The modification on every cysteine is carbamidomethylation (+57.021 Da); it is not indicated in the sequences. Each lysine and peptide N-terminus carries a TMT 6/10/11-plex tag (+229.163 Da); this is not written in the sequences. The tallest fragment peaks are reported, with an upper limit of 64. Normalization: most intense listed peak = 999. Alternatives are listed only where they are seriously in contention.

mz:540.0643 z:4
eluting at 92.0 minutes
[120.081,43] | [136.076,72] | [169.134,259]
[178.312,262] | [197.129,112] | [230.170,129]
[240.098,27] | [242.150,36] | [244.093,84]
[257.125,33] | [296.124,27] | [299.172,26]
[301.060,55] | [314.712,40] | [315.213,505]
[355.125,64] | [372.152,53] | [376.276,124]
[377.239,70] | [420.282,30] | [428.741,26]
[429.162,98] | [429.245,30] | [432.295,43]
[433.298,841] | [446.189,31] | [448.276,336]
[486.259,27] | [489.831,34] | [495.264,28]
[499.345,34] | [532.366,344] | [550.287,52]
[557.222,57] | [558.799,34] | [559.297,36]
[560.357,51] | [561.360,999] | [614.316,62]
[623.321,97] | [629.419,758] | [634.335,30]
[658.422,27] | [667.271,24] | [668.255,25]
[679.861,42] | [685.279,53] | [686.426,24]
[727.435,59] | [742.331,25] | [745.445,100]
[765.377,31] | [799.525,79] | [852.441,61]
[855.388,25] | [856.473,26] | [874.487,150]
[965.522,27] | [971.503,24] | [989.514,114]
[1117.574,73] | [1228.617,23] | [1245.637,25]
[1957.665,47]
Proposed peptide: FALPSEDQQLGLPVGK (confidence 0.99)
Elemental formula: C93[13C]8H163N21[15N]2O28; Error: +1.6 ppm; Bond coverage: 13 of 15; Measured neutral mass: 2156.228 Da; Stretches of unproven order: P4-S5, G11-L12
Fragment annotation: 120.081 imm(F) | 169.134 PV-CO internal | 197.129 PV internal | 230.170 cleaved tag | 242.150 QL internal | 244.093 DQ internal | 257.125 QQ internal | 299.172 QLG internal | 315.213 y4^2 | 372.152 DQQ internal | 376.276 y1 | 377.239 b1 | 420.282 a2 | 429.162 PSED internal | 433.298 y2 | 448.276 b2 | 532.366 y3 | 557.222 PSEDQ internal | 561.360 b3 | 629.419 y4 | 685.279 PSEDQQ internal | 727.435 b5-H2O | 745.445 b5 | 799.525 y6 | 856.473 b6-H2O | 874.487 b6 | 971.503 b7-H2O | 989.514 b7 | 1117.574 b8 | 1228.617 b9-NH3 | 1245.637 b9

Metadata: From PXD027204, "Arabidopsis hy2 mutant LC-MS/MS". The sample material stems from Arabidopsis thaliana. Recorded for this sample: strain: Col-4; material: seedlings; genotype: wild type; medium: half-strength Murashige and Skoog, 1% sucrose, agar; fraction: 5. The digestion used trypsin. Fragmentation: HCD; instrument: Orbitrap Fusion Lumos.